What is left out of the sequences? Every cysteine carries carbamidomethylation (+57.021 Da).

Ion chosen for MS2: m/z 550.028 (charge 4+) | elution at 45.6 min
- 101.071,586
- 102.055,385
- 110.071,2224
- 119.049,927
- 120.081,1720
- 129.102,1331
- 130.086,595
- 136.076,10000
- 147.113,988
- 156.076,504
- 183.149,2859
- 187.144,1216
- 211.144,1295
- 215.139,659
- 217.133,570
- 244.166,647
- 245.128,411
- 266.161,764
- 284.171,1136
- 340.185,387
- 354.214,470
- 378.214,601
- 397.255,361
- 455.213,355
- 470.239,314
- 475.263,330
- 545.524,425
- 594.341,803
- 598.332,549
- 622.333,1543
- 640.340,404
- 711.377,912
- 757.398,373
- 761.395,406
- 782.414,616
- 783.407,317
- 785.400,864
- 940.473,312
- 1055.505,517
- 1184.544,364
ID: unknown
Precursor neutral mass: 2196.083 Da

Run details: Peptides were produced with trypsin as the protease. Note that the data were acquired on Q Exactive with HCD fragmentation.